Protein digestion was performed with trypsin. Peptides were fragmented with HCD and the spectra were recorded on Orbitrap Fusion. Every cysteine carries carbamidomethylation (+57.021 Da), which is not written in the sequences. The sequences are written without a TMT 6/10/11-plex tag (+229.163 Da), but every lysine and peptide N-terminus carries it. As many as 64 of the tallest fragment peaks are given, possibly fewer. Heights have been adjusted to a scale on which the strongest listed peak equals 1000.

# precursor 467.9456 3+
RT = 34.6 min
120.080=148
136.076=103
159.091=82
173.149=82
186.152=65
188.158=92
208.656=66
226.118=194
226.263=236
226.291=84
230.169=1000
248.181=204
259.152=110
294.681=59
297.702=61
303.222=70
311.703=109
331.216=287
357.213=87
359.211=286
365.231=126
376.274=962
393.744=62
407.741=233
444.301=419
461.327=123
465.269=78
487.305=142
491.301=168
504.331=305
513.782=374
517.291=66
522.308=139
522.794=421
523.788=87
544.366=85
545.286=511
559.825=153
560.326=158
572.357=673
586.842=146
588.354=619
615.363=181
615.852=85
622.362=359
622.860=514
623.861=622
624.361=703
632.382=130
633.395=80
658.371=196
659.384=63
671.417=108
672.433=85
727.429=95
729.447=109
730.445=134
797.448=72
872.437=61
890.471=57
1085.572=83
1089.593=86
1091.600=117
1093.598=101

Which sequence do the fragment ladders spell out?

Neutral mass 1400.815 Da (precursor m/z 467.9456, 3+).

y series read C-terminus first; origin at water plus a proton (19.018):
y1 376.274: +357.256 = K(+229.16)
y2 491.301: +115.027 = D
y3 588.354: +97.053 = P
Delta mass, final y ion to intact peptide (MH+): 813.47 = unidentified residues

b series, reading in from the N-terminus, initial value a proton (1.007):
b1 359.211: +358.204 = E with the terminal +229.16
b2 545.286: +186.075 = W
b3 658.371: +113.085 = L/I

Across the two ladders, b 658.371 to the complement of y 588.354: 156.10 = R

The matching peptide is EWIRPDK; 1400.818 Da is its calculated mass. The steps do not tell L from I, so the letters chosen there are not shown by the ladders.

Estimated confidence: 99%
Peak assignments:
| m/z | ion |
|---|---|
| 230.169 | intact tag |
| 376.274 | y1 |
| 588.354 | y3 |
| 545.286 | b2 |
| 513.782 | b6++ |
| 331.216 | a1 |
| 359.211 | b1 |
| 407.741 | b4++ |
| 658.371 | b3 |
| 491.301 | y2 |
| 522.308 | y6++ |
| 727.429 | y4-NH3 |
| 159.091 | Imm-W |
| 797.448 | b4-NH3 |
| 517.291 | a2 |
| 294.681 | y3++ |